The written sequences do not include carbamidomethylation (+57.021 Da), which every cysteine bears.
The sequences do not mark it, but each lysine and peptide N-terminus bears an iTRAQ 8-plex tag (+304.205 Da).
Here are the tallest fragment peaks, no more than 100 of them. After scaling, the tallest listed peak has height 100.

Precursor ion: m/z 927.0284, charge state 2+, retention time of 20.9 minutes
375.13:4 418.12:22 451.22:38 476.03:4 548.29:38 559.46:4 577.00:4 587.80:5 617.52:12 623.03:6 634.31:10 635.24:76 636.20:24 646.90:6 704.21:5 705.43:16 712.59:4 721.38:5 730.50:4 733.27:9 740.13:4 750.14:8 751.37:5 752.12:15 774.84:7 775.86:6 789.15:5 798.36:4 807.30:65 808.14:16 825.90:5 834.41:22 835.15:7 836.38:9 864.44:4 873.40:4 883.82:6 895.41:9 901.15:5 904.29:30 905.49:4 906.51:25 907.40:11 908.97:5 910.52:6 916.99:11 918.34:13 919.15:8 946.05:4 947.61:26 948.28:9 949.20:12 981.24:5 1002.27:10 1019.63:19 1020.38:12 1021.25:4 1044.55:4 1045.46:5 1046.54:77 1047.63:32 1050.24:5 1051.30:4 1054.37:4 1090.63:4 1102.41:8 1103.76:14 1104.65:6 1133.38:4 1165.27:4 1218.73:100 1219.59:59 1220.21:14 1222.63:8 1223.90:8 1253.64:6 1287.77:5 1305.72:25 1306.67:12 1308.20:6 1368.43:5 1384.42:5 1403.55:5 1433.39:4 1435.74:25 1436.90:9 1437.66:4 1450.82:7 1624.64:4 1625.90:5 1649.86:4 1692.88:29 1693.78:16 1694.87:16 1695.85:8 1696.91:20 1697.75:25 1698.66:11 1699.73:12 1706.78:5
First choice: LSEAELVGDSPK 0.90; or LESIAEQETPK 0.05
Mods: only the fixed ones | Elemental formula: C67[13C]14H137N19[15N]2O27 | Precursor mass error: +1.0 ppm | Cleavages seen: 10 of 11 | Order not fixed by the main ion series: S2-E3
Peak identities for the leading candidate:
1218.73: b9
1046.54: b7
635.24: y3
807.30: y5
548.29: y2
451.22: y1
1047.63: b7 M+1
947.61: b6
1435.74: y11
1305.72: b10
906.51: y6
636.20: y3 M+1
418.12: b1
834.41: b5
1019.63: y7
808.14: y5 M+1
705.43: b4
1103.76: b8
1306.67: b10 M+1
907.40: y6 M+1
634.31: b3
1436.90: y11 M+1
733.27: y4-17
1104.65: b8 M+1
1287.77: b10-18

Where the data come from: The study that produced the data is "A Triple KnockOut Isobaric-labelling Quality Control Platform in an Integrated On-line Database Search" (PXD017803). Organism(s): Saccharomyces cerevisiae. Proteins were cut into peptides with trypsin. Peptides were fragmented with CID. Fragment masses are of low resolution, good to about 0.5 m/z.